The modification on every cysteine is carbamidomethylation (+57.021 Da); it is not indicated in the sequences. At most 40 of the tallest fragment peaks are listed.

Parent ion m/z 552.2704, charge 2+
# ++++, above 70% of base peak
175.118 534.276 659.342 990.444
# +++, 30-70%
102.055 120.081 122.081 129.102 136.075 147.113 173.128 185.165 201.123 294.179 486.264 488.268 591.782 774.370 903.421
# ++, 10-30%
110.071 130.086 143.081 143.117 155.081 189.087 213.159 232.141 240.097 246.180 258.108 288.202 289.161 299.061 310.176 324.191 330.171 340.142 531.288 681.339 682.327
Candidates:
#1 LSEDQENLR, 99%
Modifications: none; Monoisotopic mass: 1102.5255 Da; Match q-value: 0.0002
Marked peaks: 102.055 [E immonium], 173.128 [a2+], 175.118 [y1+], 201.123 [b2+], 288.202 [y2+], 531.288 [y4+], 659.342 [y5+], 774.370 [y6+], 903.421 [y7+], 990.444 [y8+]

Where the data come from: Derived from Marchantia polymorpha. The peptides come from proteins digested with trypsin. Fragmentation: HCD; instrument: Q Exactive Plus.